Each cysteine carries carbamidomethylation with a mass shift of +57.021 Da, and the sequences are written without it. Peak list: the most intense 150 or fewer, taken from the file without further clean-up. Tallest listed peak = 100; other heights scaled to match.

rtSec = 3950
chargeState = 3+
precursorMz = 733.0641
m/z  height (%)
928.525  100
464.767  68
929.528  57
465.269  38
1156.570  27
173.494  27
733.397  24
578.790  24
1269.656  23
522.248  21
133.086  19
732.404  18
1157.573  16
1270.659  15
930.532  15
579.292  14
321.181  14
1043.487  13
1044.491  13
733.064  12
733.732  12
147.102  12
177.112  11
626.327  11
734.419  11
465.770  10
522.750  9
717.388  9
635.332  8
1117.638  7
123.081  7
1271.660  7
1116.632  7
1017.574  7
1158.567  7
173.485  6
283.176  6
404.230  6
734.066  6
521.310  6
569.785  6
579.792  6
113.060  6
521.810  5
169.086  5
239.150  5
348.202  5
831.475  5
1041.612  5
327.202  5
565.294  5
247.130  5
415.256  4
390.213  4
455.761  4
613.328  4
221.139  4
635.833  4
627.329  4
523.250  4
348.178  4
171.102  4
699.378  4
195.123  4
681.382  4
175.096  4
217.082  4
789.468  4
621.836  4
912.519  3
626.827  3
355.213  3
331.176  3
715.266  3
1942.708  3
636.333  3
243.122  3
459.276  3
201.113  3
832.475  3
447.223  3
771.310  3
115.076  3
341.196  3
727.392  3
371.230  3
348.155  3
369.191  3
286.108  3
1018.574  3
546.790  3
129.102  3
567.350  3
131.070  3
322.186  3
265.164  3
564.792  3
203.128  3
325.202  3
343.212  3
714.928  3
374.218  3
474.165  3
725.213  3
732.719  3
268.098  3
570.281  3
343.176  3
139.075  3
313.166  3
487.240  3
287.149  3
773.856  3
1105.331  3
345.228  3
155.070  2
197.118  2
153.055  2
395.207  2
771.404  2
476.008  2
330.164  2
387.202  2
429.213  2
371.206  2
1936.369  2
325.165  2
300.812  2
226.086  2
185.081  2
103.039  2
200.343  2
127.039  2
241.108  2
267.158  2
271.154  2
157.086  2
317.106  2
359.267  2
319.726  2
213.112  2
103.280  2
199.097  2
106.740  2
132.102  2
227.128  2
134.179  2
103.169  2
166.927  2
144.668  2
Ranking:
1. GTFKFVM[Oxidation]TDLLPGTWQVLK	60%
Measured neutral mass: 2196.170 Da
Assignments:
y8: 928.53
y8^2: 464.77
y8 M+1: 929.53
y8^2 M+1: 465.27
b10: 1156.57
parent^3 M+1: 733.40
b10^2: 578.79
b11: 1269.66
b9^2: 522.25
b10 M+1: 1157.57
b11 M+1: 1270.66
y8 M+2: 930.53
b10^2 M+1: 579.29
b9: 1043.49
b9 M+1: 1044.49
parent^3: 733.06
parent^3 M+2: 733.73
b11-H2O^2: 626.33
y8^2 M+2: 465.77
b9^2 M+1: 522.75
b11^2: 635.33
b11 M+2: 1271.66
b10 M+2: 1158.57
parent^3 M+3: 734.07
y9^2: 521.31
b10-H2O^2: 569.79
b10^2 M+2: 579.79
y9^2 M+1: 521.81
y7: 831.48
y9: 1041.61
y8-H2O^2: 455.76
b11^2 M+1: 635.83
b11-H2O^2 M+2: 627.33
b9^2 M+2: 523.25
internal-TD: 217.08
b11-H2O^2 M+1: 626.83
b11^2 M+2: 636.33
y7 M+1: 832.48
parent-NH3^3: 727.39
y1-H2O: 129.10
internal-TDL: 330.16
y3: 359.27

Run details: The digestion used trypsin. Fragmentation by HCD; spectra measured on Orbitrap Fusion.